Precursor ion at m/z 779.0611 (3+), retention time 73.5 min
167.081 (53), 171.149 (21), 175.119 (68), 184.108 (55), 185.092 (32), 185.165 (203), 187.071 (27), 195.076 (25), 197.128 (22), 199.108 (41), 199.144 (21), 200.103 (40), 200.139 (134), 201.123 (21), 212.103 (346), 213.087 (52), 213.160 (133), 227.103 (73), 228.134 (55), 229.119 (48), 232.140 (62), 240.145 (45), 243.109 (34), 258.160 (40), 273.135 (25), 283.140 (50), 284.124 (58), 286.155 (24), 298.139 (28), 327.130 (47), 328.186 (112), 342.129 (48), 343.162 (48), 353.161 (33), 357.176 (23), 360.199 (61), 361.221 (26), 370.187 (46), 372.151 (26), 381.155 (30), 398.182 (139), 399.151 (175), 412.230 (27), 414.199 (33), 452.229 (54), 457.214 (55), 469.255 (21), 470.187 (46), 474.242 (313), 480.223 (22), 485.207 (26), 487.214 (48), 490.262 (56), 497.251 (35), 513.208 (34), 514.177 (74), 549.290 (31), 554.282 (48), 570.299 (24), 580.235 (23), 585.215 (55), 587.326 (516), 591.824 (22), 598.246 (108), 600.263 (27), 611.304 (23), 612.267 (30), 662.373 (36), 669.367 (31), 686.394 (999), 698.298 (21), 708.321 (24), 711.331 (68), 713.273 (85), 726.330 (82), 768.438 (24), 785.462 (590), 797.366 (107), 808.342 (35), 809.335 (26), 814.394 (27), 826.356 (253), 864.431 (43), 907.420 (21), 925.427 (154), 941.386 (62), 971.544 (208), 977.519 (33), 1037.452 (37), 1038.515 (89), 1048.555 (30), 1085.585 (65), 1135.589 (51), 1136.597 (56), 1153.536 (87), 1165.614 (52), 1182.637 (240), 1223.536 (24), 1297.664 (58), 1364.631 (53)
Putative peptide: VLDPEGDAQIDPNWVVLNQGR, confident, 99%
Chemical formula: C102H159N29O34
Calculated monoisotopic mass: 2334.1604 Da
Precursor mass error: +0.4 ppm
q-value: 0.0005
Neutral mass: 2334.161 Da
Termini: one end was not made by the enzyme
Order not fixed by the main ion series: V1-L2, P4-E5
Matched peaks:
686.394 y6
785.462 y7
587.326 y5
212.103 internal PN
474.242 y4
1182.637 y10
971.544 y8
185.165 a2
399.151 internal DPEG
925.427 b9
398.182 internal PNW
200.139 internal LN-28
213.160 b2
328.186 b3
598.246 internal PEGDAQ
797.366 b8
1038.515 b10
1153.536 b11
726.330 b7
227.103 internal PE
175.119 y1
1085.585 y9
232.140 y2
360.199 y3
284.124 internal PEG
1297.664 y11
184.108 internal PN-28
457.214 y4-17
228.134 internal LN
1364.631 b13
1165.614 y10-17
213.087 internal DP
342.129 internal DPE
554.282 b5
229.119 internal LD
327.130 internal DPN
470.187 internal PEGDA
199.108 internal PE-28
200.103 internal AQ
258.160 internal WV-28
497.251 internal PNWV
513.208 internal DPNW
243.109 internal NQ
185.092 internal DP-28
669.367 y6-17
187.071 internal EG
372.151 internal GDAQ
286.155 internal WV
570.299 y5-17
768.438 y7-17
708.321 b7-18
611.304 b6
357.176 internal QID
591.824 y10^2+
201.123 internal LD-28
907.420 b9-18
171.149 internal VV-28
199.144 internal VV

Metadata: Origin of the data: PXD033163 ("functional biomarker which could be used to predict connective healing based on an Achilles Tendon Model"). The sample under study is from Homo sapiens. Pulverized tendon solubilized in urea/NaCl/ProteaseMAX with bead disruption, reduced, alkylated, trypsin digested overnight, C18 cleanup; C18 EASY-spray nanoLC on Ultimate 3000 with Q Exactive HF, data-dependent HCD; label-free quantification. Sample conditions: material: Achilles tendon biopsy; clinical group: acute Achilles tendon rupture; method: C18 nanoLC, Q Exactive HF, data-dependent HCD. enzyme=trypsin. Acquired with HCD fragmentation.